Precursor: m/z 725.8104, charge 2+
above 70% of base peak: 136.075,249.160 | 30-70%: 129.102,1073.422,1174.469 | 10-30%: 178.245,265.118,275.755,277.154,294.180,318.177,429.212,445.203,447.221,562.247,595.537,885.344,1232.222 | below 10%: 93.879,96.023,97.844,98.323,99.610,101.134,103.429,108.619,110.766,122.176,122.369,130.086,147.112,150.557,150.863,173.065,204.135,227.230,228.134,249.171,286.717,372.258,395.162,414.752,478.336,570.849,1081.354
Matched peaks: {"a(2)": 249.160, "immonium Y": 136.075, "y(10)": 1174.469, "y(9)": 1073.422, "y(1)-H2O": 129.102, "b(2)": 277.154, "y(7)": 885.344, "y(3)": 318.177, "y(5)": 562.247, "y(4)-H2O": 429.212, "y(4)": 447.221, "int(YT)": 265.118, "y(2)": 204.135, "y(1)-NH3": 130.086, "y(1)": 147.112}
Putative peptide: IYTSTC[+57.0215]YDENGK (0.99)
Elemental formula: C61H91N15O24S | Theoretical neutral mass: 1449.6082 Da | Error: -1.4 ppm | Bond coverage: 8 of 11 | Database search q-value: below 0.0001 | Measured neutral mass: 1449.606 Da | Order not shown by the fragments: I1-Y2, S4-T5, C6-Y7

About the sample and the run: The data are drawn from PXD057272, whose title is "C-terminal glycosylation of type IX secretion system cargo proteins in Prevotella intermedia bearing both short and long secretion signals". Source organism: Prevotella intermedia ATCC 25611 = DSM 20706. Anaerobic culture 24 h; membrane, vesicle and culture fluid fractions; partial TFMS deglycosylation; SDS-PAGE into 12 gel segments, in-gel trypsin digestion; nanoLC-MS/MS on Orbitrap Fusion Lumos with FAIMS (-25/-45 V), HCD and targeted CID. Experimental condition: strain: ATCC 25611; medium: brain-heart infusion and tryptic soy broth with hemin, vitamin K and cysteine; time: 24 h growth. Proteins were digested with trypsin. The data come from Orbitrap Fusion Lumos.